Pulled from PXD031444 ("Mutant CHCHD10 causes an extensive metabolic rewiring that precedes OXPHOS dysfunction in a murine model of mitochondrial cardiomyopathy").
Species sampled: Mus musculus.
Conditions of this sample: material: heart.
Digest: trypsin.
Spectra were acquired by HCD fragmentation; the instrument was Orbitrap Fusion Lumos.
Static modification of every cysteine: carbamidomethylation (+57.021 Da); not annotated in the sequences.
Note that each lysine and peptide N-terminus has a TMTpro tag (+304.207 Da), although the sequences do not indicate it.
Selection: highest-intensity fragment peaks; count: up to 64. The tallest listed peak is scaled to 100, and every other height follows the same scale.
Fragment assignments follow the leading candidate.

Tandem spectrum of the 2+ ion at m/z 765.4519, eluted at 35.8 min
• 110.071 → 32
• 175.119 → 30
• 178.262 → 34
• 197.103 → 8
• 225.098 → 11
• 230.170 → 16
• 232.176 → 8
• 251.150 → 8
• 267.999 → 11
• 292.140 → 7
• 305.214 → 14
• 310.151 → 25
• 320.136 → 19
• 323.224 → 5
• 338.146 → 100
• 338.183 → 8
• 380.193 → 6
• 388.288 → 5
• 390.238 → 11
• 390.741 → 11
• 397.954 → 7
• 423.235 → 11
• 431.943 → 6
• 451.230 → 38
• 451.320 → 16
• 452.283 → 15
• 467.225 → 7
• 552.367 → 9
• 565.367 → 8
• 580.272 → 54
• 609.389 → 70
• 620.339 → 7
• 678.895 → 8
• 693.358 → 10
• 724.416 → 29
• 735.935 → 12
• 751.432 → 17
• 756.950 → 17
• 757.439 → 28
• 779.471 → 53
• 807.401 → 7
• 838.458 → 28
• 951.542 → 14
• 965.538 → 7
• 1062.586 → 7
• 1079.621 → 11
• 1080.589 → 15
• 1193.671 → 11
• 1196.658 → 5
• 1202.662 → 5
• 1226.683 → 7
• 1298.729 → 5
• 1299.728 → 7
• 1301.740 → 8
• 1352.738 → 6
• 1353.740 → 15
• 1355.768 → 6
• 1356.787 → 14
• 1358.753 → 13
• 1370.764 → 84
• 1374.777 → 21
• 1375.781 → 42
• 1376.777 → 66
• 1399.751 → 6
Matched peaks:
175.119,y1
305.214,whole tag
390.238,y4(2+)
390.741,y4(2+) 13C
452.283,b1
565.367,b2
751.432,b4
779.471,y4
965.538,y6
What it could be:
* FIADGKDR (prob. 85%)
Elemental formula: C56[13C]14H114N14[15N]4O19 | Matched intensity: 14% | Organism: Mus musculus | Residues the ladder does not order: A3-D4, G5-D7